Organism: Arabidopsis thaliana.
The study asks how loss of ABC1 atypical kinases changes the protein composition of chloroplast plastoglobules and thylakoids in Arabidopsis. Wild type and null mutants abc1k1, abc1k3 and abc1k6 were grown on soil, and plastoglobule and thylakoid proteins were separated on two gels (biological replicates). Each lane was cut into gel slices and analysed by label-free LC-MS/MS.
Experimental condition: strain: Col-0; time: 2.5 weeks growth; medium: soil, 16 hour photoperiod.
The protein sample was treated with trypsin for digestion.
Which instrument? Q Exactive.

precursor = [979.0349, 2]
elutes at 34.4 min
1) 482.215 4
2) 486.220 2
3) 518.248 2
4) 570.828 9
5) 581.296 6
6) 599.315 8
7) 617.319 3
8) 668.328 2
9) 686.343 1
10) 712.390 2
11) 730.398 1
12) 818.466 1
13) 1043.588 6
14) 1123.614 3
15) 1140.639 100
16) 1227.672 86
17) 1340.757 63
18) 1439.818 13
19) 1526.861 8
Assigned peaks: 1140.639 y10; 1227.672 y11; 1340.757 y12; 1439.818 y13; 570.828 y10^2; 1526.861 y14; 1043.588 y9; 617.319 b6; 1123.614 y10-NH3; 712.390 b7-H2O; 518.248 b5; 818.466 y7; 730.398 b7
Hits:
- TIDTSVISPPQSQILTTR (prob. 0.90)
Chemical formula: C84H145N23O30
Calculated monoisotopic mass: 1956.0528 Da
Precursor mass error: +1.3 ppm
Intensity explained: 93%
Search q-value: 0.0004
Organism: Arabidopsis thaliana
Measured neutral mass: 1956.055 Da
Stretches of unproven order: T1-T4, P10-Q11, S12-R18